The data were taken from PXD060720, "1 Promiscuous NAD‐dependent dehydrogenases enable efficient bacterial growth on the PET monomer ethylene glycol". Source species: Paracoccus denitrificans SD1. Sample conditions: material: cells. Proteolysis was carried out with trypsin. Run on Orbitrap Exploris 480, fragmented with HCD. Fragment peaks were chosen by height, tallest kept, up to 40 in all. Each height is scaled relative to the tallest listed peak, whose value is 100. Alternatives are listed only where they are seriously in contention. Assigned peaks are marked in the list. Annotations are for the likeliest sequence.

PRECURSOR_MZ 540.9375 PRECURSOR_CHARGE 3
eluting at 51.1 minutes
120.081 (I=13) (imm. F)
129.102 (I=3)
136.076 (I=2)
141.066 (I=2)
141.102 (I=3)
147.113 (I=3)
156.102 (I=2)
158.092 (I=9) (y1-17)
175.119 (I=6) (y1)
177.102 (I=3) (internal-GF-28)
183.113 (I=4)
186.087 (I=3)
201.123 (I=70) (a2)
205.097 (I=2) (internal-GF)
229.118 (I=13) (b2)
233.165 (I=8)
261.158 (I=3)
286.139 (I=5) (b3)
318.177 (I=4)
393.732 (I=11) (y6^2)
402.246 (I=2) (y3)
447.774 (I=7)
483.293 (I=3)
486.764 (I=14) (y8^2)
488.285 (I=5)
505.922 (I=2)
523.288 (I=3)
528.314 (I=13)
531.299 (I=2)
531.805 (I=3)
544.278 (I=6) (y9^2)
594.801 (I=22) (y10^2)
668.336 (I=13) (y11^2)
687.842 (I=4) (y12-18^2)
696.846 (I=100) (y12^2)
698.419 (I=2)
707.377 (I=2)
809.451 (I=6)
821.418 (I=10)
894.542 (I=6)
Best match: DLGFTDADRVENIR
P(correct): 99%
Alternatives: none found
Mods: none | Calculated monoisotopic mass: 1619.7903 Da | Mass error: +0.2 ppm | Bonds covered: 8 of 13 | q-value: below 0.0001 | Source protein: Multifunctional fusion protein (cysC, A1BAB6) | Taxon: Paracoccus denitrificans | Order not fixed by the main ion series: D1-L2, A7-D8, R9-E11, N12-I13